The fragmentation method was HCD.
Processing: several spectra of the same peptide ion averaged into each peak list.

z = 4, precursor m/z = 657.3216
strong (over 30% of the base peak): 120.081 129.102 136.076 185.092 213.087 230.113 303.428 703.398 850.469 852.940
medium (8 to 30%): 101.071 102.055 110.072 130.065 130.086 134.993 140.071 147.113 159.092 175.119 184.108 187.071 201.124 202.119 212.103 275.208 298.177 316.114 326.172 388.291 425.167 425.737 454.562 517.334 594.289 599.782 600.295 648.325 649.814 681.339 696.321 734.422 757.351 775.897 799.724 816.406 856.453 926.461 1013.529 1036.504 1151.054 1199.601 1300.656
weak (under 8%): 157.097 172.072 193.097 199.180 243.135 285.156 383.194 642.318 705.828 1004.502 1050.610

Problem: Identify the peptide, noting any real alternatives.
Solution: {"QTPDIGYM(ox)PGHLTWYFGEELKK": "99%"}

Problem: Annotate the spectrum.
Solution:
mz,ion
101.071,a1
102.055,imm. E
110.072,imm. H
120.081,imm. F
129.102,y1-H2O
130.086,y1-NH3
136.076,imm. Y
147.113,y1
159.092,imm. W
187.071,int. GE
202.119,a2
212.103,b2-H2O
213.087,b2-NH3
230.113,b2
243.135,int. EL
275.208,y2
316.114,int. GEE
326.172,int. PDI
383.194,int. PDIG
388.291,y3
425.167,b4-NH3
425.737,y7²⁺
517.334,y4
594.289,b6-H2O
642.318,y10-NH3²⁺
703.398,y6
705.828,b13-NH3²⁺
757.351,b7-H2O
775.897,y12²⁺
799.724,y20³⁺
850.469,y7
852.940,y14²⁺
926.461,y15²⁺
1004.502,y17-CH4SO²⁺
1013.529,y8
1036.504,y17²⁺
1199.601,y9
1300.656,y10

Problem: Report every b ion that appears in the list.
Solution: b2.